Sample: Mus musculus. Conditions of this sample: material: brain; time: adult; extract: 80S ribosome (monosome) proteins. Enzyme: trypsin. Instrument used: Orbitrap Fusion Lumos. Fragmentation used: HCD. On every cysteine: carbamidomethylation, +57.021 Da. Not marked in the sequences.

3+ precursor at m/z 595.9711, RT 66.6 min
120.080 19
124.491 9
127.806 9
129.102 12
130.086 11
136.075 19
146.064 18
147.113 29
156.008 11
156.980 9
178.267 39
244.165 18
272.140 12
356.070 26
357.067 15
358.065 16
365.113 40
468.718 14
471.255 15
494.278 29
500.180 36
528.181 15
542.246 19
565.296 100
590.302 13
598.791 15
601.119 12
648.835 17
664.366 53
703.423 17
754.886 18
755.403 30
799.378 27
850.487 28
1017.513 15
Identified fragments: y1 (147.113) | y6 (703.423) | y7 (850.487) | y8^2+ (494.278) | b5 (799.378) | b6^2+ (468.718) | b7^2+ (542.246) | b8^2+ (598.791) | b11^2+ (754.886) | y1-H2O (129.102) | y1-NH3 (130.086) | p-NH3^3+ (590.302) | imm F (120.080)
Matches:
1. [Carbamyl]-FREWHHFLVVNMK | low